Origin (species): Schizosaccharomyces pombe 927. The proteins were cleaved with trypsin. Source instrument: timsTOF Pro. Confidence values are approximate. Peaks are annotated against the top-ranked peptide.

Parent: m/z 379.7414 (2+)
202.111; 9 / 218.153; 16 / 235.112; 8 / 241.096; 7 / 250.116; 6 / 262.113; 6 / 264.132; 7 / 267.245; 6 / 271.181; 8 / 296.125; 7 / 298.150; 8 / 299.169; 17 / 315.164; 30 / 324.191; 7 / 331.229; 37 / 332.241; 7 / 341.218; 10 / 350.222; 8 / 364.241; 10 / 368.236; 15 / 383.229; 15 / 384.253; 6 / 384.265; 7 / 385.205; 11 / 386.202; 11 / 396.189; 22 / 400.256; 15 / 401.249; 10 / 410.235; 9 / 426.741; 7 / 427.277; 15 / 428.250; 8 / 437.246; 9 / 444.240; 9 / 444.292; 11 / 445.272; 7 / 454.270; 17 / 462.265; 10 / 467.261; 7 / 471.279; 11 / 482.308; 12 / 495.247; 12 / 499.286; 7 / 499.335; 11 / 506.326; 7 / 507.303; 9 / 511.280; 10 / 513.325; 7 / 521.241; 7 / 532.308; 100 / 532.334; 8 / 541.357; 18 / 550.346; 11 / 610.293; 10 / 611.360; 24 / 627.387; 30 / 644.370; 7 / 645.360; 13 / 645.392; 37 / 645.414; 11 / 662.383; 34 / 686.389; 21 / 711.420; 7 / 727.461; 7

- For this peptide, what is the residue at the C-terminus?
  Lysine, K.

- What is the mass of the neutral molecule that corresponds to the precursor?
  757.468 Da; that is (m/z − 1.00728) times 2.

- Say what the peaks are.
  218.153 [y2 +AK] | 331.229 [y3 +L] | 445.272 [y4 +N] | 532.308 [y5 +S] | 645.392 [y6 +I] | 428.250 [b4] | 627.387 [y6-H2O] | 410.235 [b4-H2O] | 400.256 [a4] | 299.169 [int(NLA)] | 315.164 [int(ISN)] | 386.202 [int(SNLA)]

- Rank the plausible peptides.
  LISNLAK, probability 95%

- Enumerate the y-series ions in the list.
  y2, y3, y4, y5 and y6.

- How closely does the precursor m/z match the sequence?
  Compared with the calculated m/z (379.7422), the error amounts to -2.0 ppm.

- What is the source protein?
  C-1-tetrahydrofolate synthase, mitochondrial (ade9, O43007), residues 355 to 361; it is shared, with other genes numbering 1.